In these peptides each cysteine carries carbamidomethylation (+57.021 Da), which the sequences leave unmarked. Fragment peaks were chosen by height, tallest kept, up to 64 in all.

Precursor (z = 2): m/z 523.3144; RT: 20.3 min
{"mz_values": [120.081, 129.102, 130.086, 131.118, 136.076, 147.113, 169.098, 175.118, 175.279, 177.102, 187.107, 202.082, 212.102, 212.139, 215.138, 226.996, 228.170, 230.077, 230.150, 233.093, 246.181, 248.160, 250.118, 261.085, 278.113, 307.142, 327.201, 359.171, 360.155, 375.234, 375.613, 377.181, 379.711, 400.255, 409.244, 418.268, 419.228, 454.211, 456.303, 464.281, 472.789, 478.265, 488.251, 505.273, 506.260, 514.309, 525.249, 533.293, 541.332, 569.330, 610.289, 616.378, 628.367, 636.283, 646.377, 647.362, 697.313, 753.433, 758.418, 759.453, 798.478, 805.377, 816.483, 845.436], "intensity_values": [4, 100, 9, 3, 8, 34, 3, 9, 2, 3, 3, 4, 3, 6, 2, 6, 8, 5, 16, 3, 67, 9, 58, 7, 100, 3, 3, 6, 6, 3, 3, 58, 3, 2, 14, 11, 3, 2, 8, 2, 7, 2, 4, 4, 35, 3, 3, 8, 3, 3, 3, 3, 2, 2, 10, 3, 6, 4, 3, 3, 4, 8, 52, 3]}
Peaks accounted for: 129.10 (y1-18), 130.09 (y1-17), 147.11 (y1), 212.14 (b2-18), 230.15 (b2), 248.16 (y2), 400.26 (b4), 418.27 (y4), 464.28 (y9-17(2+)), 472.79 (y9(2+)), 514.31 (prec-18(2+)), 533.29 (y5), 628.37 (b6), 646.38 (y6), 798.48 (b8), 816.48 (y8)
Best match: TKGLIDGLTK (99%)
PTMs: none
Calculated mass: 1044.6179 Da
Share of listed intensity explained: 36%
Bond coverage: 7 of 9
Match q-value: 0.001
Measured neutral mass: 1044.614 Da

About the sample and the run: The sample material stems from Homo sapiens. Recorded for this sample: treatment: bait: KAT6A-P300 fusion. Protease: trypsin. Measured on Orbitrap Exploris 480 (HCD).